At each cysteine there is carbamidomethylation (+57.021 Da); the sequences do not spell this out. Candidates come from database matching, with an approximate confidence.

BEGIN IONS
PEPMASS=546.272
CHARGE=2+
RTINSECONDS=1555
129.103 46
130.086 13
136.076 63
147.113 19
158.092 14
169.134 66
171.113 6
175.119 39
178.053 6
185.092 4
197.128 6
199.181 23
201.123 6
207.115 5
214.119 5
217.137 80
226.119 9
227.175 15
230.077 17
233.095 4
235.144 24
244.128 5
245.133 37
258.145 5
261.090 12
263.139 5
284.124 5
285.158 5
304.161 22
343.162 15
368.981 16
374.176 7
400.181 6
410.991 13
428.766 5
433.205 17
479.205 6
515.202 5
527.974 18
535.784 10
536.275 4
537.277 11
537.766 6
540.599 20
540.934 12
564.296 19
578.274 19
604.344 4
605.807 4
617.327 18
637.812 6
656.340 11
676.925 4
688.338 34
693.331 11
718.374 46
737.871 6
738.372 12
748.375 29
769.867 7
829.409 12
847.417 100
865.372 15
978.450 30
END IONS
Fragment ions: 175.119 [y1 +R], 304.161 [y2 +E], 433.205 [y3 +E], 617.327 [y5 +AL], 718.374 [y6 +T], 847.417 [y7 +E], 978.450 [y8 +M], 245.133 [b2 +IM], 374.176 [b3 +E], 158.092 [y1-NH3], 829.409 [y7-H2O], 217.137 [a2], 537.766 [p-NH3++]
Peptide call: IMETALEER - confident
Modifications: none; Chemical formula: C45H78N12O17S; Calculated monoisotopic mass: 1090.5329 Da; Matched intensity: 38%; Bonds covered: 7 of 8; Protein: Uncharacterized protein (DDB_G0292520, Q54D96); Position in protein: 102-110; Organism: Dictyostelium discoideum; Order not shown by the fragments: A5-L6

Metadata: The sample derives from Dictyostelium discoideum. Conditions of this sample: strain: AX3; genotype: wild type; treatment: immunoprecipitation with anti-O-Ser-fucose antibody; extract: anti-FOS immunoprecipitate. Cleavage enzyme: trypsin. Recorded with HCD fragmentation (instrument: Q Exactive Plus).